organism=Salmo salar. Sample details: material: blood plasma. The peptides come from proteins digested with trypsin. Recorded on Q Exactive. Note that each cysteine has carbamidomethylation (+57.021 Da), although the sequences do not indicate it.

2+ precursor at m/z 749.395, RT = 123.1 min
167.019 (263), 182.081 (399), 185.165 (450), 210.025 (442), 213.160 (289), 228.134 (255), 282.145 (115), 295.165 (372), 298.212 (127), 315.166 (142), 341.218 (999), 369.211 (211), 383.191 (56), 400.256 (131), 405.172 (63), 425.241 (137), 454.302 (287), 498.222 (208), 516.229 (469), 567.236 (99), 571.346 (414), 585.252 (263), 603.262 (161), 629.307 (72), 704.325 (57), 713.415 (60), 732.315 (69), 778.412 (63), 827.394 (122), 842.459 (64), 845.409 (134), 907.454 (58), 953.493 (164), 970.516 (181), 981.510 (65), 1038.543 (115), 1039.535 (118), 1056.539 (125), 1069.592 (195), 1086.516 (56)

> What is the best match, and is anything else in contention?
LVQLPTTTDSFLY (confidence 99%)

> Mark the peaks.
y1 (182.081); a2 (185.165); b2 (213.160); y2 (295.165); b3 (341.218); b4 (454.302); int(PTTTD) (516.229); int(PTTTDS) (603.262); b10-H2O (1038.543); b10-NH3 (1039.535)

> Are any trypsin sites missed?
None were missed.

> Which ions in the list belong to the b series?
b2, b3 and b4.